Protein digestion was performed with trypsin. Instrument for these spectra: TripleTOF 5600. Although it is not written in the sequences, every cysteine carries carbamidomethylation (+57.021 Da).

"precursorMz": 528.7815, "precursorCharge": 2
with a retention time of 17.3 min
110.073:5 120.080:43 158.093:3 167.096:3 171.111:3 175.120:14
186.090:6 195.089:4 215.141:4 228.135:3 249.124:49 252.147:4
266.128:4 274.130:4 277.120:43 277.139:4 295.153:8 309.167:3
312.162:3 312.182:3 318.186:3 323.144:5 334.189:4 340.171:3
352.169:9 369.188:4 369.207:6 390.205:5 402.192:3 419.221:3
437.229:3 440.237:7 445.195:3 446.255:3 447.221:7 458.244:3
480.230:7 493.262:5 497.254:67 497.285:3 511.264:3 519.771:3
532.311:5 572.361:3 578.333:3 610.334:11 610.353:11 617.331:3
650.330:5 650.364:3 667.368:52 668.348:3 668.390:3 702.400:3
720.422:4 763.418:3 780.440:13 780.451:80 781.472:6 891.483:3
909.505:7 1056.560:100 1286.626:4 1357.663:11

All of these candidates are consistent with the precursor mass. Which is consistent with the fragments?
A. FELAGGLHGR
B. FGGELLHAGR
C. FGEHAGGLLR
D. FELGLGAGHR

The answer is FELGLGAGHR, option D. Matched b and y ions: 8 for A, 4 for B, 2 for C and 15 for D.

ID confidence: almost certain, 99%
Matched peaks:
| m/z | ion |
|---|---|
| 175.120 | y1 |
| 312.182 | y2 |
| 369.207 | y3 |
| 440.237 | y4 |
| 497.254 | y5 |
| 249.124 | y5(2+) |
| 610.334 | y6 |
| 667.368 | y7 |
| 334.189 | y7(2+) |
| 780.451 | y8 |
| 909.505 | y9 |
| 277.120 | b2 |
| 390.205 | b3 |
| 447.221 | b4 |
| 617.331 | b6 |
| 158.093 | y1-NH3 |
| 295.153 | y2-NH3 |
| 352.169 | y3-NH3 |
| 480.230 | y5-NH3 |
| 650.330 | y7-NH3 |
| 763.418 | y8-NH3 |
| 891.483 | y9-H2O |
| 446.255 | y9-H2O(2+) |
| 519.771 | parent-H2O(2+) |
| 1056.560 | parent |
| 167.096 | internal GH-CO |
| 171.111 | internal LG |
| 186.090 | internal GAG |
| 195.089 | internal GH |
| 228.135 | internal GLG |
| 266.128 | internal AGH |
| 323.144 | internal GAGH |
| 110.073 | imm H |
| 120.080 | imm F |